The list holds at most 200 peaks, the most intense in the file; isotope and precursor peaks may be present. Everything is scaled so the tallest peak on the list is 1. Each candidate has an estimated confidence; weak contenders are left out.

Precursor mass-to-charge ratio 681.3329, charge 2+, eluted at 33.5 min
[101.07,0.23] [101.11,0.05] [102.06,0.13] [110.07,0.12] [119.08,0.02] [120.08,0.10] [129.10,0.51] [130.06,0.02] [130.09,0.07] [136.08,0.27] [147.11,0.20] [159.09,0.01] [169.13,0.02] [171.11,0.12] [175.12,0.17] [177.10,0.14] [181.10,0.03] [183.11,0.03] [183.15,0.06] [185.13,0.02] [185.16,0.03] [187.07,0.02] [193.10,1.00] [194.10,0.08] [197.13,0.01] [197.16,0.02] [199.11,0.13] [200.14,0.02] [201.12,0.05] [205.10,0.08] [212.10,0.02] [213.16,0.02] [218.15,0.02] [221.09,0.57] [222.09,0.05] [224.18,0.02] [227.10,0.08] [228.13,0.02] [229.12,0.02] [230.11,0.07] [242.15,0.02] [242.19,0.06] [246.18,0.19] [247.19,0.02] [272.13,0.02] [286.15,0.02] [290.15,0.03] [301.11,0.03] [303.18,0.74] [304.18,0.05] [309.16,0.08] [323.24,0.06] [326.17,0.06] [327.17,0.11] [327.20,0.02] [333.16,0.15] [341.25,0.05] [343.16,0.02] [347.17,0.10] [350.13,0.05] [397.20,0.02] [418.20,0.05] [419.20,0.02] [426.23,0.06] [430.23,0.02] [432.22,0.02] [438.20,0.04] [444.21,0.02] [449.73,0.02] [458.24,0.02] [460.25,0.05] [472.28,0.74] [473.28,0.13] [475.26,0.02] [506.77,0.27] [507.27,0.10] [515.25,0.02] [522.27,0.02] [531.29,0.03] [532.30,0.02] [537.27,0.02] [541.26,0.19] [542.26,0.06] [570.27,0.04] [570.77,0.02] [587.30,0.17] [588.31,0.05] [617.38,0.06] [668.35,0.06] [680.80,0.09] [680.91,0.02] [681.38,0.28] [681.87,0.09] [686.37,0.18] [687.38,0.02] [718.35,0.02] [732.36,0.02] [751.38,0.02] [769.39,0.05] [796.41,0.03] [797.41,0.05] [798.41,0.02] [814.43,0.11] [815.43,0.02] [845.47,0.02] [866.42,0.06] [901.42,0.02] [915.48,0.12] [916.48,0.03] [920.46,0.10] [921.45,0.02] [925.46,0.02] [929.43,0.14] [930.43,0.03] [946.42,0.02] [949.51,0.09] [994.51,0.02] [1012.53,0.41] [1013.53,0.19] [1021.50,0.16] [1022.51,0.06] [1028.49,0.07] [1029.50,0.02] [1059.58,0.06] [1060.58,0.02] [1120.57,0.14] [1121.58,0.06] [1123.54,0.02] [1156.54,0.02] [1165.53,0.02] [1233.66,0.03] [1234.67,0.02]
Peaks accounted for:
147.11 y1
246.18 y2
472.28 y4
587.30 y5
686.37 y6
814.43 y7
915.48 y8
458.24 y8 2+
1012.53 y9
506.77 y9 2+
221.09 b2
350.13 b3
129.10 y1-H2O
130.09 y1-NH3
797.41 y7-NH3
449.73 y8-NH3 2+
193.10 a2
171.11 internal PT-CO
181.10 internal PT-H2O
199.11 internal PT
200.14 internal QV-CO
201.12 internal EV-CO
212.10 internal TQ-H2O
227.10 internal EP
228.13 internal QV
229.12 internal EV
230.11 internal TQ
309.16 internal PTQ-H2O
326.17 internal PEV
327.17 internal PTQ
343.16 internal QVD
426.23 internal PTQV
444.21 internal TQVD
541.26 internal PTQVD
101.07 immonium Q
101.11 immonium K
102.06 immonium E
136.08 immonium Y
194.10 a2 13C
222.09 b2 13C
247.19 y2 13C
473.28 y4 13C
507.27 y9 2+ 13C
542.26 internal PTQVD 13C
588.31 y5 13C
687.38 y6 13C
798.41 y7-NH3 13C
815.43 y7 13C
916.48 y8 13C
1013.53 y9 13C
Peptide candidates:
- GYEPTQVDPEVK	99%
Modified residues: none
Formula: C60H92N14O22
Monoisotopic mass: 1360.6511 Da
Matched intensity: 61%
Bonds covered: 9 of 11
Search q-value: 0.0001
Organism: Myxococcus xanthus
Observed mass: 1360.651 Da
Order not fixed by the main ion series: G1-Y2, P9-E10
Probable co-eluting peptide: GFQVC(+57.02)THAIGDR (2+, m/z 680.82): y1 175.12, b2 205.10, y2 290.15, b3 333.16, y3 347.17, b4 432.22, y4 460.25, y5 531.29, y6 668.35, y8 929.43, y9 1028.49

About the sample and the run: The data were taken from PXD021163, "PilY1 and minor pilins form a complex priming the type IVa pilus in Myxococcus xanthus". Species of origin: Myxococcus xanthus DK 1622. Recorded for this sample: strain: DK1622 derivative. Proteolysis: trypsin. The peptides were measured on Q Exactive.